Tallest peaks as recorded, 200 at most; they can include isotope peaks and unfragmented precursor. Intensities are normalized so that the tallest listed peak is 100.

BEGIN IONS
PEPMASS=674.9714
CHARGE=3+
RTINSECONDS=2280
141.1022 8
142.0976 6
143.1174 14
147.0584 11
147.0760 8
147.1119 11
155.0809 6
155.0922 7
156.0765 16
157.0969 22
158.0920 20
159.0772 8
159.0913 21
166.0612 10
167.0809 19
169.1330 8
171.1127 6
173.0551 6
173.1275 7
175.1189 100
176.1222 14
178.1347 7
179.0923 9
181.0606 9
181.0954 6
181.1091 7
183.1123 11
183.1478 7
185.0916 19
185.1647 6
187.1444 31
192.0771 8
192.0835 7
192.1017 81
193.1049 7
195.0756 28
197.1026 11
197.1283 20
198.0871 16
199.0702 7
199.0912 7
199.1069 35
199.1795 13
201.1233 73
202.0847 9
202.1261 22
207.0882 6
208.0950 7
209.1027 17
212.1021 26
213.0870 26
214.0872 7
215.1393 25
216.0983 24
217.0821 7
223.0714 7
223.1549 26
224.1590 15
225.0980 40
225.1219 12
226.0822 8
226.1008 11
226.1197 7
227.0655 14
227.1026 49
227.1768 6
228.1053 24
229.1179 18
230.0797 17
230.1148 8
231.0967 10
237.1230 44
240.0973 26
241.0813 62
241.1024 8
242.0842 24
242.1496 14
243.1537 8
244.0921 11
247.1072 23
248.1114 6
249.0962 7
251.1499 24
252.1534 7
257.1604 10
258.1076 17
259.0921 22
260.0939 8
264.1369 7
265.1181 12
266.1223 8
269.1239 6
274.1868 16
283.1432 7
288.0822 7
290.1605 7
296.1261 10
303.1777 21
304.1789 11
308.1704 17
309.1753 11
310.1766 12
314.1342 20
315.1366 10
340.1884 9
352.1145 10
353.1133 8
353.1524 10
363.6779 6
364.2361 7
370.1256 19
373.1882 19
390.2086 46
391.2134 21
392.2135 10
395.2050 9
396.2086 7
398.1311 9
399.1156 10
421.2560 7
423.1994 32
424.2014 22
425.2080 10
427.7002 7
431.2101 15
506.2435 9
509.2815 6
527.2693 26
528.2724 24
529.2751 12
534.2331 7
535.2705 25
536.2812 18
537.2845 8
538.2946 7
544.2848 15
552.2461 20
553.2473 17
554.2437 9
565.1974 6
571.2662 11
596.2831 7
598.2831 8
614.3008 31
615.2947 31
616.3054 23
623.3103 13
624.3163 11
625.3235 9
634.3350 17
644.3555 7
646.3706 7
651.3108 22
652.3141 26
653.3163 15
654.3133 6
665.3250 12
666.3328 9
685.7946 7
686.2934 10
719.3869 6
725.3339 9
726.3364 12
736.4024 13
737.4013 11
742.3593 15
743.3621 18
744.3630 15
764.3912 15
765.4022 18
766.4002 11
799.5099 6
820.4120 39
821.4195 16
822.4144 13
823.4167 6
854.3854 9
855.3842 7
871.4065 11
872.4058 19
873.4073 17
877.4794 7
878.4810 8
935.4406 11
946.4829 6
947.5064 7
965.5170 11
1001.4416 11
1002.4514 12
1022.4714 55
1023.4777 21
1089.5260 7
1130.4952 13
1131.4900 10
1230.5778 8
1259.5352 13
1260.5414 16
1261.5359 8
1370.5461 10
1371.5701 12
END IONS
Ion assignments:
| m/z | ion |
|---|---|
| 175.1189 | y1 |
| 274.1868 | y2 |
| 535.2705 | y4 |
| 634.3350 | y5 |
| 820.4120 | y6 |
| 935.4406 | y7 |
| 1022.4714 | y8 |
| 1230.5778 | y10 |
| 265.1181 | b2 |
| 1001.4416 | b9 |
| 158.0920 | y1-NH3 |
| 257.1604 | y2-NH3 |
| 431.2101 | y3-NH3 |
| 571.2662 | y9-H2O++ |
| 247.1072 | b2-H2O |
| 1371.5701 | b12-H2O |
| 237.1230 | a2 |
| 244.0921 | int GDA |
| 288.0822 | int DGD |
| 373.1882 | int WVS |
| 159.0913 | imm. W |
| 176.1222 | y1 M+1 |
| 248.1114 | b2-H2O M+1 |
| 821.4195 | y6 M+1 |
| 1002.4514 | b9 M+1 |
| 1023.4777 | y8 M+1 |
Rank 1: YTIQDGDAHSDWVSC(pam)VR
Estimated probability: 0.75
Next best: none close
Neutral mass: 2021.892 Da

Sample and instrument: Protein cleavage by trypsin. The spectra were recorded with HCD fragmentation.